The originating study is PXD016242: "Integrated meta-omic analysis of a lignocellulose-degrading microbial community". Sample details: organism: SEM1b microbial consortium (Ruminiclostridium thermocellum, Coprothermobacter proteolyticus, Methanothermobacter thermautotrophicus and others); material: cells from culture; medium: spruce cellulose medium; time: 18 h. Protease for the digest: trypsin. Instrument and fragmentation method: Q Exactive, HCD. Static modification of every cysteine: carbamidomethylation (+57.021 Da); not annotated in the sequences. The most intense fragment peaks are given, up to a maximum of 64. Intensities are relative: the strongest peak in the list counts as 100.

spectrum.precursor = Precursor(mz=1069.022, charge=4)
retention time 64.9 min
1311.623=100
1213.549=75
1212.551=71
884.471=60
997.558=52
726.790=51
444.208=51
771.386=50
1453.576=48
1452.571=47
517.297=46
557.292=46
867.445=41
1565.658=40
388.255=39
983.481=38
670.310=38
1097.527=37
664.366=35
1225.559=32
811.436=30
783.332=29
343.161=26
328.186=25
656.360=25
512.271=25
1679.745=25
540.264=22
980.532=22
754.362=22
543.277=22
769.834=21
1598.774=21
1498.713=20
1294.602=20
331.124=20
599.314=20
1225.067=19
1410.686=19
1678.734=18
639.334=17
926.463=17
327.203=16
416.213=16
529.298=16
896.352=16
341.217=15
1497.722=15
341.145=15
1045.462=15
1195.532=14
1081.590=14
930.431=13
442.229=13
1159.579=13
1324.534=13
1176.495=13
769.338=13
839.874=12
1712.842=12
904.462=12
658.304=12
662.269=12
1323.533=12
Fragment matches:
m/z 327.20: int. NLV
m/z 328.19: int. LVD
m/z 331.12: int. TDN
m/z 341.15: int. PQD
m/z 343.16: int. DNL
m/z 388.26: y3
m/z 416.21: a4
m/z 442.23: int. DNLV
m/z 444.21: b4
m/z 517.30: y4
m/z 529.30: a5
m/z 540.26: b5-NH3
m/z 557.29: b5
m/z 639.33: b6-NH3
m/z 656.36: b6
m/z 664.37: y5
m/z 754.36: b7-NH3
m/z 771.39: b7
m/z 811.44: y6
m/z 867.45: b8-NH3
m/z 884.47: b8
m/z 904.46: y16-NH3++
m/z 926.46: y7
m/z 980.53: b9-NH3
m/z 983.48: y8
m/z 997.56: b9
m/z 1097.53: y9
m/z 1195.53: y10-NH3
m/z 1212.55: y10
m/z 1213.55: y10 13C
m/z 1225.07: b21++
m/z 1225.56: b21++ 13C
m/z 1294.60: y11-NH3
m/z 1311.62: y11
m/z 1410.69: y12
m/z 1497.72: y13
m/z 1598.77: y14
ID: ITDNLVDIIPQDSNKPYDMM[Oxidation]EIITSVVDNGDFFEIQK
Conf.: 50%
Alternative assignments: ITDNLVDIIPQDSNKPYDM[Oxidation]MEIITSVVDNGDFFEIQK 50%